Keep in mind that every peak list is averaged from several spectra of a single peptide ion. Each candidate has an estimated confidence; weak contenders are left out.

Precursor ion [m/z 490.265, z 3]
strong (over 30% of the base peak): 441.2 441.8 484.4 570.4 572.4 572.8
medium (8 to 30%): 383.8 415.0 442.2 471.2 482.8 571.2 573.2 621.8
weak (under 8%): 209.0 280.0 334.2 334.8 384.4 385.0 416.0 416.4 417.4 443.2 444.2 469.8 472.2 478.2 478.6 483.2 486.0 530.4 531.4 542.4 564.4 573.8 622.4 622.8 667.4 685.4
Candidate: EPVYVDVHILER
Chance of being right: 99%
Molecular formula: C67H105N17O20
Theoretical neutral mass: 1467.7722 Da
Explained intensity: 52%
Cleavages seen: 6 of 11
Residues the ladder does not order: E1-P2, Y4-V5, I9-R12
Ions assigned: 383.8 = y6++, 415.0 = y10+++, 441.2 = y7++, 471.2 = b4-H2O, 472.2 = b4-H2O iso1, 484.4 = p-H2O+++, 530.4 = y4, 531.4 = y4 iso1, 572.4 = y9++, 621.8 = y10++, 667.4 = y5

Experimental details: organism=Danio rerio. Note that fragmentation was by CID. The fragment scans are low resolution (about ±0.5 m/z).